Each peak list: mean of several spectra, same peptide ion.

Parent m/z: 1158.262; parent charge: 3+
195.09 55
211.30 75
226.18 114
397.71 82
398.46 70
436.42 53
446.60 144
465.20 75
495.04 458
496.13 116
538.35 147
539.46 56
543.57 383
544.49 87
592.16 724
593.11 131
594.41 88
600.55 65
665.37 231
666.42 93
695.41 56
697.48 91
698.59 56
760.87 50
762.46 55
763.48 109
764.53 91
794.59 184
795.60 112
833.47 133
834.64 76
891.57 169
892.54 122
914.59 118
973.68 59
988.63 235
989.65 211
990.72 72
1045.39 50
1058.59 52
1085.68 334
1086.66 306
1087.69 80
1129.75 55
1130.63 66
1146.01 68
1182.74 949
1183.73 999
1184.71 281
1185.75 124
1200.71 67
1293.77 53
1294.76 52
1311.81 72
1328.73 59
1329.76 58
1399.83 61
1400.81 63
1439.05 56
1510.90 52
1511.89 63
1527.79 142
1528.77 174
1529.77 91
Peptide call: AQHQEAPAPQAAQAQPQPLAQQ(deam)PPPPPPPAGLSR - 0.80 or AQHQEAPAPQAAQAQPQPLAQ(deam)QPPPPPPPAGLSR - 0.10 or AQHQEAPAPQAAQAQPQ(deam)PLAQQPPPPPPPAGLSR - 0.05
Ions assigned (top candidate):
195.09 55 none
211.30 75 none
226.18 114 none
397.71 82 y8++
398.46 70 none
436.42 53 none
446.60 144 y9++
465.20 75 b4
495.04 458 y10++
496.13 116 none
538.35 147 none
539.46 56 none
543.57 383 y11++
544.49 87 none
592.16 724 y12++
593.11 131 none
594.41 88 b5
600.55 65 y6
665.37 231 b6
666.42 93 b6 iso1
695.41 56 none
697.48 91 y7
698.59 56 none
760.87 50 none
762.46 55 b7
763.48 109 none
764.53 91 none
794.59 184 y8
795.60 112 y8 iso1
833.47 133 b8
834.64 76 b8 iso1
891.57 169 y9
892.54 122 y9 iso1
914.59 118 none
973.68 59 none
988.63 235 y10
989.65 211 none
990.72 72 none
1045.39 50 none
1058.59 52 b10
1085.68 334 y11
1086.66 306 none
1087.69 80 none
1129.75 55 b11
1130.63 66 none
1146.01 68 b22++
1182.74 949 y12
1183.73 999 none
1184.71 281 none
1185.75 124 none
1200.71 67 b12
1293.77 53 y13-H2O
1294.76 52 none
1311.81 72 y13
1328.73 59 b13
1329.76 58 b13 iso1
1399.83 61 b14
1400.81 63 b14 iso1
1439.05 56 none
1510.90 52 y15
1511.89 63 none
1527.79 142 b15
1528.77 174 none
1529.77 91 none

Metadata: The sample comes from Zea mays. The experiment used HCD for fragmentation. Expect fragment mass errors of up to 0.5 m/z.